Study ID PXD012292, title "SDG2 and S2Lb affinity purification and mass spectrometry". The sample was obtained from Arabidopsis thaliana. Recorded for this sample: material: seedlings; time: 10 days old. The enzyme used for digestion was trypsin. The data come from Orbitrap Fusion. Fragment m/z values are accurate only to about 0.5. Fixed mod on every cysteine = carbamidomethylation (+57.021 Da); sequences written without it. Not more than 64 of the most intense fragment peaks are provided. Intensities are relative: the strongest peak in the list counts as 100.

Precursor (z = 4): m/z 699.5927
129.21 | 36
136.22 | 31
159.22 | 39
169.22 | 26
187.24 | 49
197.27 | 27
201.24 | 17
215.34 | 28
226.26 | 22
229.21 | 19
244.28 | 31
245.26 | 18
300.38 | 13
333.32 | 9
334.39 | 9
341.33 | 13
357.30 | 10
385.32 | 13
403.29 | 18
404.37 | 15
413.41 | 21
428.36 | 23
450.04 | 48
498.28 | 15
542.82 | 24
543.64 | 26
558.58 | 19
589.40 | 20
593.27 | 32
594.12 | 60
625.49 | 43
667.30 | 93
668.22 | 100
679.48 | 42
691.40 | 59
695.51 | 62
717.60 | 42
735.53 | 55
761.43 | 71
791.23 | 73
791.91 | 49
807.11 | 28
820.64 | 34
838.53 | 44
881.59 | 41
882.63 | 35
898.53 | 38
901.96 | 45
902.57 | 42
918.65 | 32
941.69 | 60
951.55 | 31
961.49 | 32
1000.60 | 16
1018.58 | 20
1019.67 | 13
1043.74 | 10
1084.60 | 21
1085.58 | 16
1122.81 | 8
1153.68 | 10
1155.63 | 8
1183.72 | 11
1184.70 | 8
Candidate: [Gln->pyro-Glu]-QADKYEDKGPVIDAVVWHDGEVWR, high, 90%
Modifications: cyclisation to pyroglutamate on the N-terminus; Formula: C127H183N33O39; Explained intensity: 20%; Residues the ladder does not order: Q1-K8, G9-P10, V11-V15, G20-R24
Explained peaks: {"y6": 761.43, "b19³⁺": 717.60, "immonium W": 159.22, "y7": 898.53, "b8": 961.49, "immonium Y": 136.22, "b15²⁺": 807.11, "y8²⁺": 542.82, "y8": 1084.60, "y4 or b5": 589.40, "b10²⁺": 558.58, "y8 13C": 1085.58, "y9": 1183.72, "y9 13C": 1184.70}